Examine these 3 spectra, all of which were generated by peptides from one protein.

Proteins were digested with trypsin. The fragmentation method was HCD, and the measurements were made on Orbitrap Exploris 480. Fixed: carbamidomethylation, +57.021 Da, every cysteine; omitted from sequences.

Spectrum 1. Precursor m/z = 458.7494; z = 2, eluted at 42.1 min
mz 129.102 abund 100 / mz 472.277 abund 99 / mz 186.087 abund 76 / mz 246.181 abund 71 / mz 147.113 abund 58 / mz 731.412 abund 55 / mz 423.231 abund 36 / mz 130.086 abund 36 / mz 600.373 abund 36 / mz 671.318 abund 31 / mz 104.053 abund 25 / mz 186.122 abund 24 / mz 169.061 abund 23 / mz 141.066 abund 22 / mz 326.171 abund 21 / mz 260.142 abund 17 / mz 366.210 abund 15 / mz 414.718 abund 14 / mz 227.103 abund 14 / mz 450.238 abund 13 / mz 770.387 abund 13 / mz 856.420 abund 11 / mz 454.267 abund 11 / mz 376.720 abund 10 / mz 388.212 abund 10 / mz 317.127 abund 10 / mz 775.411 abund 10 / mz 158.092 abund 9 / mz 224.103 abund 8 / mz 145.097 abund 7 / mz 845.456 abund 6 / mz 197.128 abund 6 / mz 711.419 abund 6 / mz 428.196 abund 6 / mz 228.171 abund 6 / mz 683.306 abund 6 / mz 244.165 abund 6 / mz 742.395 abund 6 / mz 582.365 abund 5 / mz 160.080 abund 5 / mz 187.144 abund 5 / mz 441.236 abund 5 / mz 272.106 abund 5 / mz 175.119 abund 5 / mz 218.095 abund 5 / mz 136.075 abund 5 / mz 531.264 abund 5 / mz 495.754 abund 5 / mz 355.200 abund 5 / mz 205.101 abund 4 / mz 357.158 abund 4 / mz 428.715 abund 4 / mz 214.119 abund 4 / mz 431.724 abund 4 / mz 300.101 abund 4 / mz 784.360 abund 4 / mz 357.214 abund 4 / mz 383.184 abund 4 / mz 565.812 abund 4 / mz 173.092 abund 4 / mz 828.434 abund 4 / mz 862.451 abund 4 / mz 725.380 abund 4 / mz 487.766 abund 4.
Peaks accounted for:
* 147.113 = y1 +K
* 246.181 = y2 +V
* 472.277 = y4 +PE
* 600.373 = y5 +K
* 731.412 = y6 +M
* 366.210 = y6²⁺
* 845.456 = y7 +N
* 423.231 = y7²⁺
* 186.087 = b2 +AN
* 317.127 = b3 +M
* 671.318 = b6 +KPE
* 770.387 = b7 +V
* 129.102 = y1-H2O
* 130.086 = y1-NH3
* 228.171 = y2-H2O
* 357.214 = y3-H2O
* 454.267 = y4-H2O
* 582.365 = y5-H2O
* 828.434 = y7-NH3
* 414.718 = y7-NH3²⁺
* 169.061 = b2-NH3
* 300.101 = b3-NH3
* 428.196 = b4-NH3
* 158.092 = a2
* 742.395 = a7
* 450.238 = prec-NH3²⁺
* 227.103 = internal PE
* 260.142 = internal MK
* 326.171 = internal PEV
* 355.200 = internal KPE
* 104.053 = immonium M
Top candidate: ANMKPEVK [very high, 99%]

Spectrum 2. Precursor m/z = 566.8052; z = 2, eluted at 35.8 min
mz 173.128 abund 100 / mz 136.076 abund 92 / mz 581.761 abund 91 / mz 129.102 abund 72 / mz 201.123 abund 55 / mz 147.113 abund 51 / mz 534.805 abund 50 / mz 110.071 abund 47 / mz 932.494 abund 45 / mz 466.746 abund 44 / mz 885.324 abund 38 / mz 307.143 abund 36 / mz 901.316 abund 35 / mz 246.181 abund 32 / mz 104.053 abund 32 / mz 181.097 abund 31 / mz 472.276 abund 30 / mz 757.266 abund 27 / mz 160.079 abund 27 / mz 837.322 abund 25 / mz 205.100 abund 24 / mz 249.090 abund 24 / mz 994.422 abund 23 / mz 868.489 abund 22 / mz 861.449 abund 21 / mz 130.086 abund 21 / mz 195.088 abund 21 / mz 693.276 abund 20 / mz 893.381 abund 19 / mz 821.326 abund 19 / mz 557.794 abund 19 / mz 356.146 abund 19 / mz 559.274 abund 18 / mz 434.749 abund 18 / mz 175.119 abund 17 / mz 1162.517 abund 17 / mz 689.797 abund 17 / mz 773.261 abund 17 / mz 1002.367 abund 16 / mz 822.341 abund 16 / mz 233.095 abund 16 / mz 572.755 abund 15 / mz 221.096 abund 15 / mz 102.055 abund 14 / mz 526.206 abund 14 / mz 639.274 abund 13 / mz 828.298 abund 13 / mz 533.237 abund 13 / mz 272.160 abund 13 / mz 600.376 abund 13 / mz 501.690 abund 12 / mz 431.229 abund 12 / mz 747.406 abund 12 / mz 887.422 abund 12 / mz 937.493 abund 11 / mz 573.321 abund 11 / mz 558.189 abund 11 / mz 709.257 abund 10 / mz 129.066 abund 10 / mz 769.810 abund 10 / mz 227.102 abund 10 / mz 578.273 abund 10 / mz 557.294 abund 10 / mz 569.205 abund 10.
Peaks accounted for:
* 147.113 = y1 +K
* 246.181 = y2 +V
* 472.276 = y4 +PE
* 600.376 = y5 +K
* 747.406 = y6 +M(+15.99)
* 861.449 = y7 +N
* 431.229 = y7²⁺
* 932.494 = y8 +A
* 466.746 = y8²⁺
* 201.123 = b2 +SL
* 272.160 = b3 +A
* 533.237 = b5 +NM(+15.99)
* 887.422 = b8 +KPE
* 129.102 = y1-H2O
* 130.086 = y1-NH3
* 868.489 = y8-CH4SO
* 434.749 = y8-CH4SO²⁺
* 173.128 = a2
* 534.805 = prec-CH4SO²⁺
* 557.794 = prec-H2O²⁺
* 102.055 = immonium E
* 104.053 = immonium M
Top candidate: SLANM(+15.99)KPEVK [very high, 99%]

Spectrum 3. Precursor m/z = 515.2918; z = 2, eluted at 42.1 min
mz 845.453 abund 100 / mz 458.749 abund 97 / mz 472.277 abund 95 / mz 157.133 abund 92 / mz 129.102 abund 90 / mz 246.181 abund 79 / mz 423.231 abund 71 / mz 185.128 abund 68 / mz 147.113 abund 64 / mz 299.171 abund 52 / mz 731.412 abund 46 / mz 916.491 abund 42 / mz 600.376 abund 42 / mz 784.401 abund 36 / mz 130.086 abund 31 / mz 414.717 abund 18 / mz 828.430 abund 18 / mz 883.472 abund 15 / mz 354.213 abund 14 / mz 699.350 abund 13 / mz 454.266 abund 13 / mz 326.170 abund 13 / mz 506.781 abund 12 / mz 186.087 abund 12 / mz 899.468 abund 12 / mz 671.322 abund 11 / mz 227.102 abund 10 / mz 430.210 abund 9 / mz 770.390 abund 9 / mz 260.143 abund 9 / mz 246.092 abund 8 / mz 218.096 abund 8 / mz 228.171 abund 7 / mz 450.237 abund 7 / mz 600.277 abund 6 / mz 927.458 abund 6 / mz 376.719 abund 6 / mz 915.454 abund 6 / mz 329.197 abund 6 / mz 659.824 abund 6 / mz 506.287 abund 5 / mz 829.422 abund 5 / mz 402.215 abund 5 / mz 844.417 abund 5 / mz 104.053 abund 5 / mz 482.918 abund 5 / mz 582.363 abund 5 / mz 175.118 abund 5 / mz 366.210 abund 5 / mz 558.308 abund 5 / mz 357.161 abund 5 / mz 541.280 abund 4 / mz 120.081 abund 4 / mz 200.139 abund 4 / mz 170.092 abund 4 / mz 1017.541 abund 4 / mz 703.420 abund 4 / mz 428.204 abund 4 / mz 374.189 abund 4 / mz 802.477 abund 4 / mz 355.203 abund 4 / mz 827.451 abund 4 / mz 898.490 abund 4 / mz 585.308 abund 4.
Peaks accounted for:
* 147.113 = y1 +K
* 246.181 = y2 +V
* 472.277 = y4 +PE
* 600.376 = y5 +K
* 731.412 = y6 +M
* 366.210 = y6²⁺
* 845.453 = y7 +N
* 423.231 = y7²⁺
* 916.491 = y8 +A
* 458.749 = y8²⁺
* 185.128 = b2 +LA
* 299.171 = b3 +N
* 430.210 = b4 +M
* 558.308 = b5 +K
* 784.401 = b7 +PE
* 883.472 = b8 +V
* 129.102 = y1-H2O
* 130.086 = y1-NH3
* 228.171 = y2-H2O
* 454.266 = y4-H2O
* 582.363 = y5-H2O
* 827.451 = y7-H2O
* 828.430 = y7-NH3
* 414.717 = y7-NH3²⁺
* 899.468 = y8-NH3
* 450.237 = y8-NH3²⁺
* 541.280 = b5-NH3
* 157.133 = a2
* 402.215 = a4
* 506.287 = prec-H2O²⁺
* 506.781 = prec-NH3²⁺
* 186.087 = internal AN
* 218.096 = internal NM-CO
* 227.102 = internal PE
* 246.092 = internal NM
* 260.143 = internal MK
* 326.170 = internal PEV
* 104.053 = immonium M
Top candidate: LANMKPEVK [very high, 99%]

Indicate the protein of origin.
OmpA family protein (DWX27_06550, A0A3E4I2T6, Bacteroides intestinalis).

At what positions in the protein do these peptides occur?
SLANMKPEVK (265-274), LANMKPEVK (266-274), ANMKPEVK (267-274).

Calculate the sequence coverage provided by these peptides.
They cover 10 of 385 residues (3%).